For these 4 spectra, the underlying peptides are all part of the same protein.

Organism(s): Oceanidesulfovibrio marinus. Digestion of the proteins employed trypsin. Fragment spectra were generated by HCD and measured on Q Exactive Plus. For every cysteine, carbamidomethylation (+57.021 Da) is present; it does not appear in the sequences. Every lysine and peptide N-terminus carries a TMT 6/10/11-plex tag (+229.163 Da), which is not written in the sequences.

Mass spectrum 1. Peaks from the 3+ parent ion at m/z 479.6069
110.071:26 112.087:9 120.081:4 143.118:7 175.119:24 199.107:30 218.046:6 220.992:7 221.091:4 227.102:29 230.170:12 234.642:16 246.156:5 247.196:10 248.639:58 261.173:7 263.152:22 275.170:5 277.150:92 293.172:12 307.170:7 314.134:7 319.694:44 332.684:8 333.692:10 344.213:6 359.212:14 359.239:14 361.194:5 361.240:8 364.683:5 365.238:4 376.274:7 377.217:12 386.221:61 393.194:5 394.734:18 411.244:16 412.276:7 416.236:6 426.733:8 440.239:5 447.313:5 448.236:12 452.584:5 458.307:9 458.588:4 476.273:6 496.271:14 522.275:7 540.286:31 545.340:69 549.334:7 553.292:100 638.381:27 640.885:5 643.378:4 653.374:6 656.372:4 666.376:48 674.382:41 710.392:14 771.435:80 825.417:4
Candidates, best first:
1. EHGLPESVLAR, firm, 99%
Identified fragments: 553.292 is b3+, 277.150 is b3++, 771.435 is y7+, 545.340 is y5+, 386.221 is y7++, 248.639 is b2++, 666.376 is b4+, 674.382 is y6+, 199.107 is internal PE-CO, 227.102 is internal PE, 638.381 is a4+, 110.071 is Imm-H, 175.119 is y1+, 359.239 is y3+, 359.212 is b1+, 496.271 is b2+, 377.217 is y7-H2O++, 230.170 is cleaved tag, 333.692 is b4++, 112.087 is Imm-R-NH3, 458.307 is y4+, 314.134 is internal PES, 246.156 is y2+, 656.372 is y6-H2O+

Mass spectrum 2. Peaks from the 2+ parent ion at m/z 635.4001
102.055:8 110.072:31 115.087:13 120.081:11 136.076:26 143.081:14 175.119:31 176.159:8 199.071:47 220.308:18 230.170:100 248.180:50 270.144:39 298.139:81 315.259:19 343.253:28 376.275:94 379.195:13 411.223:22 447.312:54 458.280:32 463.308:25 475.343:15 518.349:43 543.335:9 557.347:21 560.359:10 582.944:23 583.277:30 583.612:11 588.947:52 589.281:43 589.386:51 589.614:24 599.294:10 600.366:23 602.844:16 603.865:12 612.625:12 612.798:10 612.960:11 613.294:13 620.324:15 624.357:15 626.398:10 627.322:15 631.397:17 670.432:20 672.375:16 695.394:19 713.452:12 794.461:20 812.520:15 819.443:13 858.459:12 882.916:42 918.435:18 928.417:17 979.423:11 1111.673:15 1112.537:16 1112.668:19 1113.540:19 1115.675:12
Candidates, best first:
1. LDVLHSK, firm, 99%
Identified fragments: 230.170 is cleaved tag, 376.275 is y1+, 458.280 is b2+, 110.072 is Imm-H, 343.253 is b1+, 463.308 is y2+, 600.366 is y3+, 557.347 is b3+, 670.432 is b4+, 315.259 is a1+, 812.520 is y5+, 713.452 is y4+, 626.398 is precursor-H2O++

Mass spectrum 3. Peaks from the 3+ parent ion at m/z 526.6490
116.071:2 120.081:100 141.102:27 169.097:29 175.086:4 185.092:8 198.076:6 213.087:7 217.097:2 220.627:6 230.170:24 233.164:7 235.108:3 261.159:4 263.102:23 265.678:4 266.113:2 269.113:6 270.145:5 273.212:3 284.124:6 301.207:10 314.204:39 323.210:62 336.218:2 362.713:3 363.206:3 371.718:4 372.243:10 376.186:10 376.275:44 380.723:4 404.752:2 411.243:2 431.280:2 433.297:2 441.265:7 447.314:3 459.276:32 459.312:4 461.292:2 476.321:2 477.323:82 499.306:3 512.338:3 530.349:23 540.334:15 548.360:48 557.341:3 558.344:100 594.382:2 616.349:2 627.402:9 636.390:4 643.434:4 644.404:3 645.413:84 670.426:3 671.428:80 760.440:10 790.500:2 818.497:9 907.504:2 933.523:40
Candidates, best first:
1. AASVLFDPATK, firm, 99%
Identified fragments: 120.081 is Imm-F, 558.344 is b4+, 645.413 is y4+, 477.323 is y2+, 671.428 is b5+, 323.210 is y4++, 548.360 is y3+, 376.275 is y1+, 933.523 is b7+, 314.204 is y4-H2O++, 459.276 is b3+, 169.097 is internal PA, 141.102 is internal PA-CO, 230.170 is cleaved tag, 263.102 is internal FD, 530.349 is y3-H2O+, 540.334 is b4-H2O+, 372.243 is b2+, 301.207 is b1+, 760.440 is y5+, 376.186 is internal LFD, 627.402 is y4-H2O+, 818.497 is b6+, 185.092 is internal DP-CO, 213.087 is internal DP, 233.164 is internal LF-CO, 441.265 is b3-H2O+, 284.124 is internal DPA, 270.145 is internal PAT, 265.678 is y3-H2O++, 459.312 is y2-H2O+, 261.159 is internal LF, 380.723 is y5++, 371.718 is y5-H2O++, 643.434 is a5+, 273.212 is a1+, 235.108 is internal FD-CO, 431.280 is a3+, 790.500 is a6+, 907.504 is y6+

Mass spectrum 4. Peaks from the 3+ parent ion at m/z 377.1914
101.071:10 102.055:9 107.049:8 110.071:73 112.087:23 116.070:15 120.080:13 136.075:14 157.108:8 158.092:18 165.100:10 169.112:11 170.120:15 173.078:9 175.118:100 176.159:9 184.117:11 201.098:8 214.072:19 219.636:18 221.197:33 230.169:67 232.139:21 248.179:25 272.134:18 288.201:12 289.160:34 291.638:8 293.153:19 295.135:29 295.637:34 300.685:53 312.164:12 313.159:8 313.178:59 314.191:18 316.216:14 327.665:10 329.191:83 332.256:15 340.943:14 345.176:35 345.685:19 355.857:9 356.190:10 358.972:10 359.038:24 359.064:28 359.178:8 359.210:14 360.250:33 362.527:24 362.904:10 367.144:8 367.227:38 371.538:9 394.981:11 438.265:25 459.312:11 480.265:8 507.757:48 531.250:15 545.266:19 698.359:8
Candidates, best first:
1. HAM[Oxidation]SEPGR, firm, 98%
Identified fragments: 175.118 is y1+, 329.191 is y3+, 110.071 is Imm-H, 230.169 is cleaved tag, 367.227 is b1+, 438.265 is b2+, 112.087 is Imm-R-NH3, 232.139 is y2+, 545.266 is y5+, 293.153 is b3++, 158.092 is y1-NH3+, 219.636 is b2++, 312.164 is y3-NH3+, 184.117 is b1++, 165.100 is y3++, 356.190 is precursor-CH4SO+++ isotope, 327.665 is b4-H2O++, 355.857 is precursor-CH4SO+++, 102.055 is Imm-E, 157.108 is y1-H2O+

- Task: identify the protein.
  Endonuclease MutS2 (mutS2, A0A6P1ZJC9).

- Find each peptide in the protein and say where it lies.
  HAMSEPGR (21-28), LDVLHSK (281-287), AASVLFDPATK (473-483), EHGLPESVLAR (505-515).

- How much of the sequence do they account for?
  37 of the 790 residues, or 5%.